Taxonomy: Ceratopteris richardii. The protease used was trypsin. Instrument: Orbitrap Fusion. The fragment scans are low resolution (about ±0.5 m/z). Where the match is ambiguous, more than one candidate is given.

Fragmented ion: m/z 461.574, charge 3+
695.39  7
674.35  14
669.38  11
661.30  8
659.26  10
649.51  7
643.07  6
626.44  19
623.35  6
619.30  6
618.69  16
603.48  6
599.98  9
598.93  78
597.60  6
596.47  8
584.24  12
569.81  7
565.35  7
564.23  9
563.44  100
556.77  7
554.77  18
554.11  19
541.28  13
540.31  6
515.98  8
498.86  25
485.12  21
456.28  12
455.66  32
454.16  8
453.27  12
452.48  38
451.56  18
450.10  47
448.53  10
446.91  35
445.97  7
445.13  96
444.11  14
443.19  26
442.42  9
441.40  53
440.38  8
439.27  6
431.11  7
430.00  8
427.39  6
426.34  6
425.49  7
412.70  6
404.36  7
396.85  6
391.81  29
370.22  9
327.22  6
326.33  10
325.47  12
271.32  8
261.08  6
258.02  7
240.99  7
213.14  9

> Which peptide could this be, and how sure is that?
WAEDVLQHASVK
Confidence: 0.99
Also possible: none close

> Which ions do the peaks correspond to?
258.02 is b2, 271.32 is y5²⁺, 391.81 is y7²⁺, 404.36 is y4, 441.40 is y8²⁺, 455.66 is precursor-H2O³⁺, 498.86 is y9²⁺, 541.28 is y5, 563.44 is y10²⁺, 598.93 is y11²⁺, 618.69 is b11²⁺, 669.38 is y6

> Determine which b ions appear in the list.
b2 and b11.